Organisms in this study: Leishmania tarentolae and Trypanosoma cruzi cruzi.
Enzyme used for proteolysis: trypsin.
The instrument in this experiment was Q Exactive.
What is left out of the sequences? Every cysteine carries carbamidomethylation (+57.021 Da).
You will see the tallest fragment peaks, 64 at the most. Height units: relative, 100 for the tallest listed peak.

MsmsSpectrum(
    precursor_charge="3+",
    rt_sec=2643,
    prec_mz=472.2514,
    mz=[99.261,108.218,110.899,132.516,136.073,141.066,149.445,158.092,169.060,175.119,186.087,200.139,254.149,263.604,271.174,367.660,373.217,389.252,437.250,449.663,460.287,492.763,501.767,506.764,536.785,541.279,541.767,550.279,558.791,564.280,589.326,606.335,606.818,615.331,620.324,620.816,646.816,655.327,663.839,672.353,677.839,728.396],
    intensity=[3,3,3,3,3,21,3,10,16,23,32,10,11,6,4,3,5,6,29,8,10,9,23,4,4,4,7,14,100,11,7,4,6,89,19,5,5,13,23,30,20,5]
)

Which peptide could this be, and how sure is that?
ANINEQREATLR
Reliability: 99%
Other contenders: none found

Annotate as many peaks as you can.
175.12 [y1] | 389.25 [y3] | 460.29 [y4] | 589.33 [y5] | 373.22 [y6(2+)] | 437.25 [y7(2+)] | 501.77 [y8(2+)] | 558.79 [y9(2+)] | 615.33 [y10(2+)] | 672.35 [y11(2+)] | 186.09 [b2] | 564.28 [b10(2+)] | 620.82 [b11(2+)] | 728.40 [y6-NH3] | 492.76 [y8-H2O(2+)] | 550.28 [y9-NH3(2+)] | 606.34 [y10-H2O(2+)] | 606.82 [y10-NH3(2+)] | 663.84 [y11-NH3(2+)] | 169.06 [b2-NH3] | 158.09 [a2] | 271.17 [a3]

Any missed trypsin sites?
1 skipped, after R7.

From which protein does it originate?
Uncharacterized protein (C4B63_69g60, A0A2V2UXC8, Trypanosoma cruzi), residues 147 to 158; the same sequence is also encoded elsewhere (other genes: 2).

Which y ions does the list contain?
y1, y3, y4, y5, y6, y7, y8, y9, y10 and y11.

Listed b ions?
b2, b10 and b11.